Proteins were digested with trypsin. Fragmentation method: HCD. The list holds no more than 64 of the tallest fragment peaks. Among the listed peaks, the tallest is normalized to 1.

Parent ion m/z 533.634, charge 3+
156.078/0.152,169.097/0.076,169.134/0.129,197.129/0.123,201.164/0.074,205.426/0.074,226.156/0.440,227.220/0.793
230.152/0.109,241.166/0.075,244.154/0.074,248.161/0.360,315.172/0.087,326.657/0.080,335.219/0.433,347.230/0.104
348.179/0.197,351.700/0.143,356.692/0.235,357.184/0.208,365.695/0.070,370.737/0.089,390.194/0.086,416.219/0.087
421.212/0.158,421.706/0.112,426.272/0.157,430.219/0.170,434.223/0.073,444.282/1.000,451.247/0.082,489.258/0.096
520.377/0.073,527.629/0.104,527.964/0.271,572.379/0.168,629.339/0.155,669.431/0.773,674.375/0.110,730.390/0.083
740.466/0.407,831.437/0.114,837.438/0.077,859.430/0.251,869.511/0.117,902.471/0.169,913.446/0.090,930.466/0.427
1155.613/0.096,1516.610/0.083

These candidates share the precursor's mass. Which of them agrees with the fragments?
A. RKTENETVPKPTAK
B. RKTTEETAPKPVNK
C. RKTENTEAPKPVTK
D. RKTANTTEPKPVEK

The peptide is RKTENTEAPKPVTK (C).

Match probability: 99%
What each peak is:
y_2: 248.161
y_3: 347.230
y_4: 444.282
y_5: 572.379
y_6: 669.431
y_6 2+: 335.219
y_7: 740.466
y_7 2+: 370.737
y_8: 869.511
b_5: 629.339
b_5 2+: 315.172
b_6: 730.390
b_6 2+: 365.695
b_7: 859.430
b_7 2+: 430.219
b_8: 930.466
b_10: 1155.613
y_2-H2O: 230.152
y_4-H2O: 426.272
b_6-H2O 2+: 356.692
b_6-NH3 2+: 357.184
b_7-H2O 2+: 421.212
b_7-NH3 2+: 421.706
b_8-NH3: 913.446
a_7: 831.437
a_8: 902.471
prec-H2O 3+: 527.629
prec-NH3 3+: 527.964
internal AP: 169.097
internal PV-CO: 169.134
internal PV: 197.129
internal PK: 226.156